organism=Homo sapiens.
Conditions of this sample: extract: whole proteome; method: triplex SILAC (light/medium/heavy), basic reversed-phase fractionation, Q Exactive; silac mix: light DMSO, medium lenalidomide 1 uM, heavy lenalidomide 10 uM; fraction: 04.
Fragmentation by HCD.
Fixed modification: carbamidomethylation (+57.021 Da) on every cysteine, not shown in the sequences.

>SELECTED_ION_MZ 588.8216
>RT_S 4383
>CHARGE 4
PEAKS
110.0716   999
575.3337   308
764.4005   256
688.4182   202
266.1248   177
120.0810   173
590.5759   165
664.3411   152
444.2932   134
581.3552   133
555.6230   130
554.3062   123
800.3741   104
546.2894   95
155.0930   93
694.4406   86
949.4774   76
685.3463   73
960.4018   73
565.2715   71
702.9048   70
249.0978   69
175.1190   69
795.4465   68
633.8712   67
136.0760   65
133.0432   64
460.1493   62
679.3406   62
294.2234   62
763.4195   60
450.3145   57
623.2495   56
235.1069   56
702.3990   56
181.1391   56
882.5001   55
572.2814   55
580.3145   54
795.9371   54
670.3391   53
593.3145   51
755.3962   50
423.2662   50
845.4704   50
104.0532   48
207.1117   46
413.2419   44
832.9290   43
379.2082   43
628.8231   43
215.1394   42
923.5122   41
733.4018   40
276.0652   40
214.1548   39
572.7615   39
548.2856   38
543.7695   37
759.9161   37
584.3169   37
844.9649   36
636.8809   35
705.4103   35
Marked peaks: 175.1190 y1, 444.2932 y4, 575.3337 y5, 688.4182 y6, 413.2419 y7²⁺, 882.5001 y8, 633.8712 y12²⁺, 702.3990 y13²⁺, 759.9161 y14²⁺, 844.9649 y16²⁺, 266.1248 b2, 379.2082 b3, 565.2715 b5, 664.3411 b6, 949.4774 b9, 543.7695 b10²⁺, 572.2814 b11²⁺, 628.8231 b12²⁺, 679.3406 b13²⁺, 764.4005 b15²⁺, 832.9290 b16²⁺, 555.6230 b16³⁺, 593.3145 b17³⁺, 249.0978 b2-NH3, 670.3391 b13-H2O²⁺, 755.3962 b15-H2O²⁺, 584.3169 prec-H2O⁴⁺, 215.1394 int LT, 104.0532 imm. M, 110.0716 imm. H, 702.9048 y13²⁺ 13C, 845.4704 y16²⁺ 13C
Matches:
#1 HQIEGVVADHGLTLGHLMGVLR	0.99
Modifications: none | Calculated mass: 2351.2532 Da | Precursor mass error: +1.7 ppm | Explained intensity: 62% | Species: Homo sapiens | Neutral mass: 2351.257 Da